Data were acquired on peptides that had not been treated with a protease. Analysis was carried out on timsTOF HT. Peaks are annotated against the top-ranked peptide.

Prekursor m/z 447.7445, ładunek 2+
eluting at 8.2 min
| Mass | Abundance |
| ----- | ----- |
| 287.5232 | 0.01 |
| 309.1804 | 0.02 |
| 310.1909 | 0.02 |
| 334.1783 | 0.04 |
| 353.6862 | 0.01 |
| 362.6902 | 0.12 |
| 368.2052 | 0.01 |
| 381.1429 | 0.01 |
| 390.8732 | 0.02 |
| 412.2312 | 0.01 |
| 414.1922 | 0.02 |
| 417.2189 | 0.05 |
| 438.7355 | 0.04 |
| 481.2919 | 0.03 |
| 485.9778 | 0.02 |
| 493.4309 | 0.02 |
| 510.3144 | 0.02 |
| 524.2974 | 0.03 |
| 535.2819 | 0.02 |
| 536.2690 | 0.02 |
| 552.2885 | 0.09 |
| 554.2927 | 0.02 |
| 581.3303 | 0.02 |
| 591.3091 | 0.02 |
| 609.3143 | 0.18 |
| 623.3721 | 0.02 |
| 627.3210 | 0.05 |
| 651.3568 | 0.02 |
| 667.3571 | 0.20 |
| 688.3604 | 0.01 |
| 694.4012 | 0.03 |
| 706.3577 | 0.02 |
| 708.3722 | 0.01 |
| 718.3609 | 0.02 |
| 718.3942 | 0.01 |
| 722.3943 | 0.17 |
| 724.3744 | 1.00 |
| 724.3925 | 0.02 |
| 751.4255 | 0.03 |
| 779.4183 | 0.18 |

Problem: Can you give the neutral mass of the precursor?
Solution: First m/z − 1.00728, then × 2: 893.474 Da.

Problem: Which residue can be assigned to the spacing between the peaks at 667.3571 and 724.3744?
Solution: Delta = 57.0173; match: glycine (G) (residue mass 57.0215).

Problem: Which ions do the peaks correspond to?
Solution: 414.19 -> y5, 667.36 -> y7 +PR, 334.18 -> y7(2+), 724.37 -> y8 +G, 362.69 -> y8(2+), 412.23 -> y9(2+) +V, 481.29 -> b5, 722.39 -> b8 +GPS, 779.42 -> b9 +G, 552.29 -> y6-H2O, 706.36 -> y8-H2O, 353.69 -> y8-H2O(2+), 309.18 -> b7-H2O(2+), 694.40 -> a8, 751.43 -> a9, 438.74 -> precursor-H2O(2+), 368.21 -> GPRG internal

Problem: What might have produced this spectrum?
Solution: AVGPRGPSGP (almost certain, 99%)

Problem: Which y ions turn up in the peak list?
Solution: y5, y7, y8 and y9.